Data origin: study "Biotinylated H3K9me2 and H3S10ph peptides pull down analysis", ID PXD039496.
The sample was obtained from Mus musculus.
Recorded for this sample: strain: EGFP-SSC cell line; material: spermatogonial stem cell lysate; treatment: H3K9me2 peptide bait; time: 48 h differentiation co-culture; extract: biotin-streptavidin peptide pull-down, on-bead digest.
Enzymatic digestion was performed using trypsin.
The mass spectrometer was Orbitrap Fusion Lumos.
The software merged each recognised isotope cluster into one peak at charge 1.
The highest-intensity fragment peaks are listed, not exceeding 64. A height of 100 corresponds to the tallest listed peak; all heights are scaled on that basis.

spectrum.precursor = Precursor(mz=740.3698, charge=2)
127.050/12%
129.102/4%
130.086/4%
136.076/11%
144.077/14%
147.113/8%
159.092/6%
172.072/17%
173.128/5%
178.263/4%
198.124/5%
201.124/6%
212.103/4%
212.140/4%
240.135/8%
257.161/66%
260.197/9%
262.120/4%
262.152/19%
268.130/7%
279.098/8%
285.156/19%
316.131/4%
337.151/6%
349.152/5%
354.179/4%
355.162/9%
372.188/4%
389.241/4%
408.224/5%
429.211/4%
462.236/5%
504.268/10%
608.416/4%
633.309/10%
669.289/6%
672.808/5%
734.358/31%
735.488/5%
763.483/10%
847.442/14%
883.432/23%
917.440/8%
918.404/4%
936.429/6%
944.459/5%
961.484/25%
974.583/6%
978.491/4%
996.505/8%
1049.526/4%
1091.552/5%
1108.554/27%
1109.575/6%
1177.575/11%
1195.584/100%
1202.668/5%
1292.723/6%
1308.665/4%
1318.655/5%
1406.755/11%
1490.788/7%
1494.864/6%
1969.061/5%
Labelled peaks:
y1-H2O 129.102
y1-NH3 130.086
a1 144.077
y1 147.113
b1 172.072
internal-LS-CO 173.128
internal-LS 201.124
a2 257.161
y2 260.197
internal-FN 262.120
b2-NH3 268.130
b2 285.156
internal-SFN 349.152
b3-H2O 354.179
b3-NH3 355.162
b3 372.188
y3 389.241
internal-LSFN 462.236
y4 504.268
y6 734.358
y8-NH3 944.459
y8 961.484
y9 1108.554
y10-H2O 1177.575
y10 1195.584
y11 1308.665
Peptide: [+57.0215]-NLSFNITEDELK - 80%
Neutral mass: 1478.725 Da